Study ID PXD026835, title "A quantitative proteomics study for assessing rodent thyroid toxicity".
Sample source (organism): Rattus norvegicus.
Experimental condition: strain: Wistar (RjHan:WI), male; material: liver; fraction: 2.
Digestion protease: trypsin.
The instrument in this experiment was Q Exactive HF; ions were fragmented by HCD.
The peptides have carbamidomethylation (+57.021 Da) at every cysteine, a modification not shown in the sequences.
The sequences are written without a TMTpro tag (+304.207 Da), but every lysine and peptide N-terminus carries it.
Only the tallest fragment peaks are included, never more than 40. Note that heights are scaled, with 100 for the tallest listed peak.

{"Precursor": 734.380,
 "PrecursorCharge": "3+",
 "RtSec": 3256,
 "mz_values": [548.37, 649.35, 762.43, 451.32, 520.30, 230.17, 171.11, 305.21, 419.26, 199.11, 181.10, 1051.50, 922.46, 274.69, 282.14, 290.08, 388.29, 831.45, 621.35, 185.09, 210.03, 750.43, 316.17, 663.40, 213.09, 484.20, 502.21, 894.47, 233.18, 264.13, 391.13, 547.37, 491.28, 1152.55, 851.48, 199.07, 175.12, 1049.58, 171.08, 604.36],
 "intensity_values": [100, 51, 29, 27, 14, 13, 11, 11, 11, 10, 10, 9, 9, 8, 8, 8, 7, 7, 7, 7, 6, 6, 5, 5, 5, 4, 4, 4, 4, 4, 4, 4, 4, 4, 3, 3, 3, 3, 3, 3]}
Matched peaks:
  171.11 int(TP-CO)
  181.10 int(TP-H2O)
  185.09 int(DP-CO)
  199.11 int(TP)
  213.09 int(DP)
  274.69 y2++
  290.08 int(CE)
  305.21 tag ion
  391.13 int(CET)
  419.26 b1
  451.32 y1
  502.21 int(PTTSD)
  520.30 b2
  548.37 y2
  621.35 a3
  649.35 b3
  663.40 y3
  750.43 y4
  762.43 b4
  851.48 y5
  894.47 a5
  922.46 b5
  1049.58 y7
  1051.50 b6
  1152.55 b7
Best candidate: NTELCETPTTSDPK [0.99]
Mods: only the fixed ones | Elemental formula: C80[13C]14H155N19[15N]4O34S | Bond coverage: 12 of 13 | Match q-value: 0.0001 | Order taken from the database: P8-T9